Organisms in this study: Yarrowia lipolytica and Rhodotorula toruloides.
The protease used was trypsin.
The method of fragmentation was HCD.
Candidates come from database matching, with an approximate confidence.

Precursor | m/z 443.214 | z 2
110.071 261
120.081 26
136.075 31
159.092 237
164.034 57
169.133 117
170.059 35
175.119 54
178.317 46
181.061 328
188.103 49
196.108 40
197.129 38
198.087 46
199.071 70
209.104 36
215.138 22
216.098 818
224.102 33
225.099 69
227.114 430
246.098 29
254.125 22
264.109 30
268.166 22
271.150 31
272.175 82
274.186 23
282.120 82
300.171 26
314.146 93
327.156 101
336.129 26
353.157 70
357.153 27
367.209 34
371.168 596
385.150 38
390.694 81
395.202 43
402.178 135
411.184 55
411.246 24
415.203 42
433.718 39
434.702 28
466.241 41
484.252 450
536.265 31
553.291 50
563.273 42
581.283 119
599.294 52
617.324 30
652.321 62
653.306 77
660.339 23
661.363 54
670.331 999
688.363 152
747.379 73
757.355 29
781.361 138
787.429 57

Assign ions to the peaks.
227.114 [y2 +HA] | 314.146 [y3 +S] | 371.168 [y4 +G] | 484.252 [y5 +I] | 670.331 [y6 +W] | 216.098 [b2 +SQ] | 402.178 [b3 +W] | 209.104 [y2-H2O] | 353.157 [y4-H2O] | 466.241 [y5-H2O] | 652.321 [y6-H2O] | 781.361 [y7-NH3] | 390.694 [y7-H2O^2+] | 198.087 [b2-H2O] | 199.071 [b2-NH3] | 385.150 [b3-NH3] | 188.103 [a2] | 434.702 [precursor-NH3^2+] | 225.099 [int(SH)] | 264.109 [int(GSH-H2O)] | 272.175 [int(WI-CO)] | 282.120 [int(GSH)] | 300.171 [int(WI)] | 395.202 [int(IGSH)] | 110.071 [immonium H] | 159.092 [immonium W]

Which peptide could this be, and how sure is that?
SQWIGSHA, confident, 99%